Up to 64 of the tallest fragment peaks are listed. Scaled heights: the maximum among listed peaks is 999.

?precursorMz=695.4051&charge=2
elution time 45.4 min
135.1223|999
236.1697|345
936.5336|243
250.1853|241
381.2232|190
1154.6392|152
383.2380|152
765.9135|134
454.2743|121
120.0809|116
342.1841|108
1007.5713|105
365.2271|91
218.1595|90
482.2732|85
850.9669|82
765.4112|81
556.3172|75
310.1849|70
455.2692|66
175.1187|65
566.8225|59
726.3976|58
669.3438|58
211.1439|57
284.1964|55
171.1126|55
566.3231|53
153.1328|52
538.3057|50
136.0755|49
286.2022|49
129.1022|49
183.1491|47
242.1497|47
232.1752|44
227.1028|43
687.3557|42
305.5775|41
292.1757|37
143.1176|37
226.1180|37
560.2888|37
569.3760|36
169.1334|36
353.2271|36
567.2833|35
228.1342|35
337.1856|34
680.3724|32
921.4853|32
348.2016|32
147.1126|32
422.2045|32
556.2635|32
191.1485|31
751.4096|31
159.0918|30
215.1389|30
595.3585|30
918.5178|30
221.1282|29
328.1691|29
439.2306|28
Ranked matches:
1. TK(+6)FAPIMITMPK(+6): 99%
Formula: C52[13C]12H108N14O15S2; Monoisotopic mass: 1388.7963 Da; Precursor error: -0.4 ppm
Assigned peaks: 120.08 = immonium F, 135.12 = y1-H2O, 153.13 = y1, 218.16 = b2-H2O, 232.18 = y2-H2O, 236.17 = b2, 250.19 = y2, 342.18 = PIM internal, 353.23 = K(+6)FA internal, 365.23 = b3-H2O, 381.22 = y3, 383.24 = b3, 454.27 = b4, 455.27 = PIMI internal, 482.27 = y4, 556.32 = PIMIT internal, 595.36 = y5, 687.36 = PIMITM internal, 726.40 = y6, 918.52 = y8-H2O, 936.53 = y8, 1007.57 = y9, 1154.64 = y10

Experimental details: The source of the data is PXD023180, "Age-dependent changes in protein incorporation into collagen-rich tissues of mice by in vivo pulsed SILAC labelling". Organism(s): Mus musculus. Conditions of this sample: treatment: pulsed SILAC heavy lysine diet. Enzyme used for proteolysis: trypsin. Acquired with HCD fragmentation.